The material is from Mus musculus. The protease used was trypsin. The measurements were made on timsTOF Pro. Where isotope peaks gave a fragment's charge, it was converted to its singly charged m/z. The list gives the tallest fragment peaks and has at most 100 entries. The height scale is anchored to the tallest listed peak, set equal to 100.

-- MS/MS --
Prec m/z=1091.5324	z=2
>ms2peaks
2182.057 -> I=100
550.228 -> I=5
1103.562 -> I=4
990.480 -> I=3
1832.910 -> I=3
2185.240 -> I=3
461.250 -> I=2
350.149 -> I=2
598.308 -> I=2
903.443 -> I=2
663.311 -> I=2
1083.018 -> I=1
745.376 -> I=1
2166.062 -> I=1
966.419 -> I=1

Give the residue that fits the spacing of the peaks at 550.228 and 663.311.
Observed difference: 113.083. Matching residue: leucine or isoleucine (L/I). Residue mass: 113.084.

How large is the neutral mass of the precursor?
By the relation M = (m/z − 1.00728) × 2, M is 2181.050 Da.

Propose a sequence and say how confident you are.
1) YWAEISDTIISGTFHQWK | 99%

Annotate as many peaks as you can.
b2 (350.149); y3 (461.250); b4 (550.228); y4 (598.308); b5 (663.311); y5 (745.376); y7 (903.443); b8 (966.419); y8 (990.480); precursor-17^2 (1083.018); y9 (1103.562); y16 (1832.910); precursor (2182.057)

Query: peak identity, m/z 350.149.
m/z 350.149 is identified as b2, representing the first 2 residues (YW), charge 1+.